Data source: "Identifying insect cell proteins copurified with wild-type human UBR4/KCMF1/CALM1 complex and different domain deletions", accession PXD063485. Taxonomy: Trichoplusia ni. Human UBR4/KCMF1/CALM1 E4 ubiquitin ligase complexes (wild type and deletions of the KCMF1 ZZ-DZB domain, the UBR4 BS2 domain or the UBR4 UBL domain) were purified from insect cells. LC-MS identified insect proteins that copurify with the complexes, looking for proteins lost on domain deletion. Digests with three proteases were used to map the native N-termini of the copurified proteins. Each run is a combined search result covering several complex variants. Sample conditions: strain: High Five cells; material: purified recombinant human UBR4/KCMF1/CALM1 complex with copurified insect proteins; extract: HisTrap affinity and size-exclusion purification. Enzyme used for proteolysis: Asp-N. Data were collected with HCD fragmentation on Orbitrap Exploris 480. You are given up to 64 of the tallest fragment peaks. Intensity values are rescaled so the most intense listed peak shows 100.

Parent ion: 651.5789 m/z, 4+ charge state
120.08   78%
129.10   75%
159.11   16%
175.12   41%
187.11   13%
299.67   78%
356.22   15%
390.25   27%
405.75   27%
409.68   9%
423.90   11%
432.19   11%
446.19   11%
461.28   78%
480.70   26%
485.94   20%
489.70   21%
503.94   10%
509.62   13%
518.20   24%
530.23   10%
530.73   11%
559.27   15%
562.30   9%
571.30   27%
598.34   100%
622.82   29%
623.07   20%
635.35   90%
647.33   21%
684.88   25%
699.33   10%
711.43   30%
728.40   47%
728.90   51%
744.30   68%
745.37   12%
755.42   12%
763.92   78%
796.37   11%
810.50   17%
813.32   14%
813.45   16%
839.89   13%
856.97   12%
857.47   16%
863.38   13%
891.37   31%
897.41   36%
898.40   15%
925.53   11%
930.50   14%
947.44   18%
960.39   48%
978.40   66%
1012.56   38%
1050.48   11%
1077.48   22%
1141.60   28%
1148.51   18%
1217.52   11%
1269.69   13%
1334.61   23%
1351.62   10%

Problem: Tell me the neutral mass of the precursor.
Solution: Using (m/z − 1.00728) × 4, the mass is 2602.286 Da.

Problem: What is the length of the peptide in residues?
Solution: 23 residues.

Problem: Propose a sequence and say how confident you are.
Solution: DMRDPEFSVASVKESDVIHASKR
Estimated confidence: 0.99

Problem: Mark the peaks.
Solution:
mz,ion
120.08,imm. F
159.11,int. SV-CO
175.12,y1
187.11,int. SV
299.67,y5++
356.22,y6++
390.25,y3
405.75,y7++
423.90,y11+++
446.19,b7++
461.28,y4
480.70,b8-H2O++
485.94,y13+++
489.70,b8++
509.62,y14+++
518.20,b4
530.23,b9-H2O++
530.73,b9-H2O++ 13C
562.30,y10-H2O++
571.30,y10++
598.34,y5
622.82,y22++++
623.07,y22++++ 13C
635.35,y11++
647.33,p-NH3++++
684.88,y12++
711.43,y6
728.40,y13++
728.90,y13++ 13C
744.30,b6
763.92,y14++
796.37,b14++
810.50,y7
813.45,y15++
839.89,b15++
856.97,y16++
857.47,y16++ 13C
863.38,a7
891.37,b7
897.41,b16++
925.53,y8
930.50,y17++
960.39,b8-H2O
978.40,b8
1012.56,y9
1077.48,b9
1141.60,y10
1148.51,b10
1217.52,b11-H2O
1269.69,y11
1334.61,b12